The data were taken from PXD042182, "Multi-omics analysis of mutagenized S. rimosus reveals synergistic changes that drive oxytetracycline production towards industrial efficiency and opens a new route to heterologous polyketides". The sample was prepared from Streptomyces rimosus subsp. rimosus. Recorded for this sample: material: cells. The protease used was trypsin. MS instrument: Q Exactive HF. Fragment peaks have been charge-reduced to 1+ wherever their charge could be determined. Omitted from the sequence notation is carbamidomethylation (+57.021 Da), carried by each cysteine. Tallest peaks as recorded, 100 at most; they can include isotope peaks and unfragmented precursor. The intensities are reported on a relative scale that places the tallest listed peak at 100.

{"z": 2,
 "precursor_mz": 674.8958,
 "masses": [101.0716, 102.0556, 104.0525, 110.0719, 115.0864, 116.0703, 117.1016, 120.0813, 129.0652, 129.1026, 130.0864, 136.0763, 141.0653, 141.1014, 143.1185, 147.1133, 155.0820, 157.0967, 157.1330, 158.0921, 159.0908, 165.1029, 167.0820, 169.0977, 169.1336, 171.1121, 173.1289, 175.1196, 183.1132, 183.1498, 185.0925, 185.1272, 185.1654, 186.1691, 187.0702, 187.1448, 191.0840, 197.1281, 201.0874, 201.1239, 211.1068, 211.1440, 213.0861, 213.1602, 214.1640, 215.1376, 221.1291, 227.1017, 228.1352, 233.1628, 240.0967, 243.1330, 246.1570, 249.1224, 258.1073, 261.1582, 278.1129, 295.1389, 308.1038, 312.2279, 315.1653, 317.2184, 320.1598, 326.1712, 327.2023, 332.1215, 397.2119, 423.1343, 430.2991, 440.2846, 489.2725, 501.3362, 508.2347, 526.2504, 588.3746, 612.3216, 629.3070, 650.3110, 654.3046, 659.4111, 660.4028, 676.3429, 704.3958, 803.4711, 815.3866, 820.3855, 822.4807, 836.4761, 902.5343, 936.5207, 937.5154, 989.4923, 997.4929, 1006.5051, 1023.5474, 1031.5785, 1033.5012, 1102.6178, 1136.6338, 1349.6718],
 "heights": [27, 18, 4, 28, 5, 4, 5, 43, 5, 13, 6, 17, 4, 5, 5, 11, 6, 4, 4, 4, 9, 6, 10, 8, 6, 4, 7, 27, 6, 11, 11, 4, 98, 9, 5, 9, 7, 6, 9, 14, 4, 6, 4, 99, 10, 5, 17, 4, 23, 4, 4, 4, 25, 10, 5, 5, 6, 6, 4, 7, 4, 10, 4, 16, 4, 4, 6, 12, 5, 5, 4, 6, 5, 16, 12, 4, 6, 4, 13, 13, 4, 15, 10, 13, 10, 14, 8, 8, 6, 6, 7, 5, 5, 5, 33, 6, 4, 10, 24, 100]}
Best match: LVLSNYASALGIK [firm, 99%]
Modified residues: none | Chemical formula: C62H105N15O18 | Precursor error: +0.6 ppm | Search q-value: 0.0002 | Protein: Secreted protein (SRIMR7_04280, A0ABY3YVA6) | Residues: 266-278 | Precursor neutral mass: 1347.777 Da
Ions assigned:
y1-18 129.1026
y1-17 130.0864
imm(Y) 136.0763
y1 147.1133
a2 185.1654
a2 isotope 186.1691
b2 213.1602
b2 isotope 214.1640
internal LSN 315.1653
y3 317.2184
y4 430.2991
y5 501.3362
y6 588.3746
y7 659.4111
y8 822.4807
y9 936.5207
y10 1023.5474
y11 1136.6338